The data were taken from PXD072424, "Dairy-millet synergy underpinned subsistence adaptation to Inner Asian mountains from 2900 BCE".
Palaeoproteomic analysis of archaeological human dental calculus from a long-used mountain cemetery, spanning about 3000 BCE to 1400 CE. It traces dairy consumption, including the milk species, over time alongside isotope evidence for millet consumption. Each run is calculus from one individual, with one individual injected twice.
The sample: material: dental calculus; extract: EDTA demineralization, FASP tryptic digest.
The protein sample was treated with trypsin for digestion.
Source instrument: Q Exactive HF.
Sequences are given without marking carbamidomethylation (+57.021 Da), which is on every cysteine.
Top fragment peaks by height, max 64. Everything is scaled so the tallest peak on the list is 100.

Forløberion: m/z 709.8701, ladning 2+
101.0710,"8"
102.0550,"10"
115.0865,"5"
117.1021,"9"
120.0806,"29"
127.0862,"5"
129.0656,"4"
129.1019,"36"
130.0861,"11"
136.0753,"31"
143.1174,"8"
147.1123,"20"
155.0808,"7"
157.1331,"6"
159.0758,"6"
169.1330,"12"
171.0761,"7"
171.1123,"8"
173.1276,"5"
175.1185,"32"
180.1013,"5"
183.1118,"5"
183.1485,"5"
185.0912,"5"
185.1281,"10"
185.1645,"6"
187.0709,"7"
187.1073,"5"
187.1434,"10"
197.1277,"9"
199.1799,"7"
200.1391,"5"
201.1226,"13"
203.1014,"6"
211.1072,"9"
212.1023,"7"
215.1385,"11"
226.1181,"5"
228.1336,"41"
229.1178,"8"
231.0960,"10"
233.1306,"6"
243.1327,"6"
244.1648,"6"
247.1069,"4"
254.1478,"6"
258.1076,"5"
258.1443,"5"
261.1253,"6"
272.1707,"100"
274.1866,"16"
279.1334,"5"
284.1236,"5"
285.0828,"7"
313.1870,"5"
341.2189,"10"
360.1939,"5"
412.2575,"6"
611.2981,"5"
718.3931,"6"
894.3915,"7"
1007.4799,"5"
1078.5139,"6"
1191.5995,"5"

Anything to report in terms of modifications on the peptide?
Yes. Modification list: deamidation on Q7.

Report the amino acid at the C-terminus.
R (arginine).

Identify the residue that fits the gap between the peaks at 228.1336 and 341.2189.
The spacing of 113.0853 matches leucine or isoleucine (L/I), whose residue mass is 113.0841.

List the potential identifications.
VQIALAQ(+0.98)YSGDPR
Estimated confidence: highly likely, 90%

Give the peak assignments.
101.0710 immonium Q
136.0753 immonium Y
175.1185 y1+
200.1391 a2+
211.1072 b2-NH3+
228.1336 b2+
272.1707 y2+
313.1870 int(QIA)
341.2189 b3+
412.2575 b4+
894.3915 y8+
1007.4799 y9+
1078.5139 y10+
1191.5995 y11+

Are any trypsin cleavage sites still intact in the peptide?
Missed sites: 0.

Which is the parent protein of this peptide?
Collagen alpha-1(XII) chain (COL12A1, Q99715), residues 1236 to 1248.